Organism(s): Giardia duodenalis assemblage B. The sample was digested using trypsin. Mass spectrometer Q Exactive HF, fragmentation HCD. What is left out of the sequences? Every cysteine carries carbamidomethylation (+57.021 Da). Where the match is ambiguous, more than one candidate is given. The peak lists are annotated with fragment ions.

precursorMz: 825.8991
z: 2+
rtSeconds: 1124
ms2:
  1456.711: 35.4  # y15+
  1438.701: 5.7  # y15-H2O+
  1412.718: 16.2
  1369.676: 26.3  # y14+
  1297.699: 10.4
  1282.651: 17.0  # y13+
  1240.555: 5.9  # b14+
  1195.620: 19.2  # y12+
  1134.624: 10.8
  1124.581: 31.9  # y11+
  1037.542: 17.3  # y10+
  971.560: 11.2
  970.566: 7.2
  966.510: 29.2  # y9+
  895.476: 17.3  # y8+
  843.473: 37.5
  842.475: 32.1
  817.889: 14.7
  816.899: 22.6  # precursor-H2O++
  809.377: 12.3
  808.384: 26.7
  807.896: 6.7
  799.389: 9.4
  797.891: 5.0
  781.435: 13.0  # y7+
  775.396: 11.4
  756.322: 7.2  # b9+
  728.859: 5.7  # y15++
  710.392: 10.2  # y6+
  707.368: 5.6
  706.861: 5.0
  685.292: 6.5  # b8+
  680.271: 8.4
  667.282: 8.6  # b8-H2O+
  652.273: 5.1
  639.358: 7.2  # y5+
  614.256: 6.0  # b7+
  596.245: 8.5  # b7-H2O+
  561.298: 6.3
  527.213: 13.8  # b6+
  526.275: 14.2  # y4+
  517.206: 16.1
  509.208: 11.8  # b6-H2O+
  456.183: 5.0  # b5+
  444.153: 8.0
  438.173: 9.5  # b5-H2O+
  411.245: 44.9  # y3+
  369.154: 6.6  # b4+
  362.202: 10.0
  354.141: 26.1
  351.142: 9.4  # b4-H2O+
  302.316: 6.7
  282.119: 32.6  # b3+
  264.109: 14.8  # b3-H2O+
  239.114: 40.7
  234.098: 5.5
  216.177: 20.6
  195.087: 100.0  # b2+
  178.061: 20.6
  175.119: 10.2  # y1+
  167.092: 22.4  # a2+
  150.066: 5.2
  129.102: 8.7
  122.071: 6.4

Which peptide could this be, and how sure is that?
GHSSSASAANAAIDHVR
How sure: confident